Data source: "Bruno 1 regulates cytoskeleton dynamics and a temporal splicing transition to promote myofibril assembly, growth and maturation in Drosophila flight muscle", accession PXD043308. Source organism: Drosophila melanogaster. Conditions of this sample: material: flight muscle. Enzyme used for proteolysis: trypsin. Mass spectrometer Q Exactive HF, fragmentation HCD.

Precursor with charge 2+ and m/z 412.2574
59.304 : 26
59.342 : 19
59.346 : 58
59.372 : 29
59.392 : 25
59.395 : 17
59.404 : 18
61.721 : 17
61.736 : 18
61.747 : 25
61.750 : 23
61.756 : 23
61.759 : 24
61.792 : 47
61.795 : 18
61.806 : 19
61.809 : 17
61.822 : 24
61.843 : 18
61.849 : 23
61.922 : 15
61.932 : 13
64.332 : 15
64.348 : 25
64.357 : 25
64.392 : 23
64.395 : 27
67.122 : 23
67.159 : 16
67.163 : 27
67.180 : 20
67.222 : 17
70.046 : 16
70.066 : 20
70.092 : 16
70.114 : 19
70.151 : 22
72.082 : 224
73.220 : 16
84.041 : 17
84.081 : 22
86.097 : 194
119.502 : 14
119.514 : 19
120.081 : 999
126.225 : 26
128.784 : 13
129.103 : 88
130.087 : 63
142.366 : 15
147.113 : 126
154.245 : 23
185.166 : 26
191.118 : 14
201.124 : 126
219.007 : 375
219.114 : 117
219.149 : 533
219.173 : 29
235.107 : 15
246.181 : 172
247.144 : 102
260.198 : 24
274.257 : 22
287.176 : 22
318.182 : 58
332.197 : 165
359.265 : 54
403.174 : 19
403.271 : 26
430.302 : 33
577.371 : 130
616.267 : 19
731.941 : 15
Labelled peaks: 72.082 is Imm-V; 84.081 is Imm-K-NH3; 86.097 is Imm-L/I; 120.081 is Imm-F; 129.103 is y1-H2O; 130.087 is y1-NH3; 147.113 is y1; 191.118 is internal FA-CO; 219.114 is internal FA; 219.149 is a2; 246.181 is y2; 247.144 is b2; 318.182 is internal VFA; 332.197 is internal FAI; 359.265 is y3; 430.302 is y4; 577.371 is y5
Leading candidate: FVFAIVK (near certain, 99%)
Monoisotopic mass: 822.5004 Da | Precursor error: -0.1 ppm | Intensity explained: 65% | Bond coverage: 5 of 6 | Order not shown by the fragments: F1-V2